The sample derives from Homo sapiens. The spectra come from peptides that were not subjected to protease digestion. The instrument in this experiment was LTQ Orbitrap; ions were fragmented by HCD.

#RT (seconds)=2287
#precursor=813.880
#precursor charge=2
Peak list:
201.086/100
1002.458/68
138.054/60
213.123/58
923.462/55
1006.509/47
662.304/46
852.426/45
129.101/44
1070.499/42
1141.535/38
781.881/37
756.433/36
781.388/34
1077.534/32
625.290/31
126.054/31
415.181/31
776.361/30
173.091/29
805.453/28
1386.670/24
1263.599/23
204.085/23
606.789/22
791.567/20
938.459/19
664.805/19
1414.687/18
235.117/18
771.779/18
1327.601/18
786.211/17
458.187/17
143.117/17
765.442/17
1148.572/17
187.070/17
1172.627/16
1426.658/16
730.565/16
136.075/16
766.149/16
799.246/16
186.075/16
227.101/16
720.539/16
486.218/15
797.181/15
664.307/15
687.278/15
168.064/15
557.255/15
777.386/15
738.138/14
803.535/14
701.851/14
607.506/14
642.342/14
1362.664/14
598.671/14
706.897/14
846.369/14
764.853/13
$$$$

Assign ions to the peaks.
625.290	y6
781.388	y7
852.426	y8
923.462	y9
1070.499	y10
1141.535	y11
606.789	y12^2
1327.601	y13
664.307	y13^2
1426.658	y14
201.086	b2
415.181	b4
486.218	b5
557.255	b6
846.369	b9
1002.458	b10
662.304	b13^2
776.361	b15^2
1077.534	y11-CH4SO
1148.572	y12-CH4SO
1263.599	y13-CH4SO
1362.664	y14-CH4SO
938.459	b10-CH4SO
173.091	a2
781.881	precursor-CH4SO^2
187.070	int DA
235.117	int PH
664.805	y13^2 13C

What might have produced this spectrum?
AEVDAAM(ox)AARPHSIDG - 99%

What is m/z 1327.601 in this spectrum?
m/z: 1327.601 | Ion: y13 | Description: the last 13 residues (DAAMAARPHSIDG), charge 1+